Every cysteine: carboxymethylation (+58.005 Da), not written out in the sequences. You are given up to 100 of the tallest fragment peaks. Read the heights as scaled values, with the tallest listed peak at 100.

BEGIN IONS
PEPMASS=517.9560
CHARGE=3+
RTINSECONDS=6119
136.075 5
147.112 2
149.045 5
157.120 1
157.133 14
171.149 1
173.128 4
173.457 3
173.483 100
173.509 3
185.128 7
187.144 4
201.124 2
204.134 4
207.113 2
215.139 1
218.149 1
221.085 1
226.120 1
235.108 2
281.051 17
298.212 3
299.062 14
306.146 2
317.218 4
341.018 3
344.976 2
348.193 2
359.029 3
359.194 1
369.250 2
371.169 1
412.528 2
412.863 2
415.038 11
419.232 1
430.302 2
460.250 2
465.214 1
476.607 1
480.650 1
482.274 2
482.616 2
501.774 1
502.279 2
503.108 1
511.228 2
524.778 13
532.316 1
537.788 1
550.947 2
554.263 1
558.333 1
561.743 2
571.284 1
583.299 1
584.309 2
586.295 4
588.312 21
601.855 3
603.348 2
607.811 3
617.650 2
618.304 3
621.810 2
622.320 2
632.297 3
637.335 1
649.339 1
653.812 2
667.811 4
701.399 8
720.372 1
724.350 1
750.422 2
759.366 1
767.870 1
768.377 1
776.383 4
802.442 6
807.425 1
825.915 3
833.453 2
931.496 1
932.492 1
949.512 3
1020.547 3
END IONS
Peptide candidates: {"ALLAYAFTLAGNQAK": "confident"}
PTMs: none; Formula: C72H114N18O20; Cleavages seen: 11 of 14
Interpreted peaks: 136.075: immonium Y, 147.112: y1, 157.133: a2, 185.128: b2, 201.124: y2-NH3, 218.149: y2, 298.212: b3, 306.146: int AYA, 348.193: int LAY, 369.250: b4, 371.169: int AGNQ, 419.232: int LAYA, 460.250: y4, 501.774: y10-H2O++, 532.316: b5, 571.284: y6-NH3, 583.299: y11-H2O++, 588.312: y6, 603.348: b6, 701.399: y7, 750.422: b7, 802.442: y8, 833.453: b8-H2O, 931.496: y9-H2O, 932.492: y9-NH3, 949.512: y9, 1020.547: y10

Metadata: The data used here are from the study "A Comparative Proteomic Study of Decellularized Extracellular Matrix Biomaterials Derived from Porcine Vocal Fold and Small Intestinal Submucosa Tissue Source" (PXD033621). Source species: Sus scrofa. Recorded for this sample: material: vocal fold; treatment: native (not decellularized). Protein cleavage by trypsin. Source instrument: Orbitrap Fusion.